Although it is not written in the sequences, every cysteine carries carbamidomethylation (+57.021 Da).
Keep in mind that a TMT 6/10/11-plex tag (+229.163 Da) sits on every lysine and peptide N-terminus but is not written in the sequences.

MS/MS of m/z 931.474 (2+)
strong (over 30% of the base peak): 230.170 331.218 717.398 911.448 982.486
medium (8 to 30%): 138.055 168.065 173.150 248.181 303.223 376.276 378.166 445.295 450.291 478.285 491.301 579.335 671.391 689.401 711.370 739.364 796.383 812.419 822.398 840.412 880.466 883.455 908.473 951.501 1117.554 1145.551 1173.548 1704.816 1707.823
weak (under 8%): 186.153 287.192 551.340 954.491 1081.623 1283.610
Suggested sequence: TFTCTAAYPES(fo)K
ID confidence: very likely
Mods: formylation on S11 | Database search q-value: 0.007 | Protein: Immunoglobulin heavy constant alpha 1 (IGHA1, P01876) | Organism: Homo sapiens | Order taken from the database: P9-E10
Peak assignments:
230.17: cleaved tag
303.22: a1
331.22: b1
376.28: y1
450.29: a2
478.29: b2
491.30: y2
551.34: a3
579.34: b3
711.37: a4
717.40: y4
739.36: b4
812.42: a5
822.40: b5-H2O
840.41: b5
880.47: y5
883.46: a6
911.45: b6
951.50: y6
954.49: a7
982.49: b7
1117.55: a8
1145.55: b8
1283.61: y9

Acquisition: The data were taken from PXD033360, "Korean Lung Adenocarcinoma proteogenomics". In terms of species, the sample is from Homo sapiens. Protease used: trypsin. The measurements used Q Exactive as the mass spectrometer and HCD for fragmentation.